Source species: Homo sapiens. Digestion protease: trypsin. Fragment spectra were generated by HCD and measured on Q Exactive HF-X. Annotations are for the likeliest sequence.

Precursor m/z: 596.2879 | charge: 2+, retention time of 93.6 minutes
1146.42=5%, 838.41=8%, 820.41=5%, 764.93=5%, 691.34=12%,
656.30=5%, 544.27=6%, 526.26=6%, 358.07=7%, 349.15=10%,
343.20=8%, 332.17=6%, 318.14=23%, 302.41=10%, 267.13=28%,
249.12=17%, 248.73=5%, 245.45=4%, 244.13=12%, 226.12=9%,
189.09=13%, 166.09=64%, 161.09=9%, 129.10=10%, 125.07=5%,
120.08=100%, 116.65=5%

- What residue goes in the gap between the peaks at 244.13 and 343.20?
  The spacing comes out at 99.07. That corresponds to valine (V), residue mass 99.07.

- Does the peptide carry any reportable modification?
  No, there is none to report.

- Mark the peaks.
  166.09 → y1 +F
267.13 → y2 +T
244.13 → b2 +DK
343.20 → b3 +V
544.27 → b5 +NS
691.34 → b6 +F
838.41 → b7 +F
249.12 → y2-H2O
226.12 → b2-H2O
820.41 → b7-H2O
161.09 → int. ST-CO
189.09 → int. ST
349.15 → int. NSF
120.08 → imm(F)

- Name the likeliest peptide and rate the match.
  * DKVNSFFSTF, 99%